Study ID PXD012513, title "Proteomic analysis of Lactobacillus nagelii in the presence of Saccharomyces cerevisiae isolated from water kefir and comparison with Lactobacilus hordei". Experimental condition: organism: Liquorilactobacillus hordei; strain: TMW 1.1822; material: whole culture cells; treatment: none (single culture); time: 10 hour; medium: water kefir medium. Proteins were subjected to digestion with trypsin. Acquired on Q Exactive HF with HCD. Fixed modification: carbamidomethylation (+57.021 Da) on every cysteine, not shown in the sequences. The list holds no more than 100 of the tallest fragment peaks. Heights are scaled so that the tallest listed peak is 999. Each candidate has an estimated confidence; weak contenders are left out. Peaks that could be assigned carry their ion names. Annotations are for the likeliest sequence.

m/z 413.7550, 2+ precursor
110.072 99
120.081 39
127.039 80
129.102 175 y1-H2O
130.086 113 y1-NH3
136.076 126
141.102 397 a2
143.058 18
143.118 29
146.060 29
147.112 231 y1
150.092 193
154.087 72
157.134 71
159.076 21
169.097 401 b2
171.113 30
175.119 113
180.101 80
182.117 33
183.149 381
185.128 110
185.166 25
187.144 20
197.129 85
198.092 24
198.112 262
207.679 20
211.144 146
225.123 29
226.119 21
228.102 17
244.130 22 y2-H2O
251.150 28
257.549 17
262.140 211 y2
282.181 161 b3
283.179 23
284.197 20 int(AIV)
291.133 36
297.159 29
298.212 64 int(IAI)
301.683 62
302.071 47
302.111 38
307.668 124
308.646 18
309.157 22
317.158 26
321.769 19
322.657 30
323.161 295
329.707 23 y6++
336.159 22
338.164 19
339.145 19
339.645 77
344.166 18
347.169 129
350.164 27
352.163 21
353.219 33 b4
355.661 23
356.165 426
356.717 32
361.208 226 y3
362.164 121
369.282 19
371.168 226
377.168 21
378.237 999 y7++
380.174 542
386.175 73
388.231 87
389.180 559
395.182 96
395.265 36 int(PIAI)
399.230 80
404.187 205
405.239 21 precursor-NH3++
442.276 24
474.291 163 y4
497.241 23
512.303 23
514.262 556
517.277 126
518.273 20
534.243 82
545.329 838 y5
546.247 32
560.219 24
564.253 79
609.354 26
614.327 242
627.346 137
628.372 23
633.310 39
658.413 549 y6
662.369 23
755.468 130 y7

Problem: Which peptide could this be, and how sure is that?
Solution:
1) APIAIVDK: 99%
Probably co-isolated: RLEDLPENVR, charge 3, m/z 414.23; its peaks: 175.119 is y1, 388.231 is y3, 514.262 is b4, 614.327 is y5, 627.346 is b5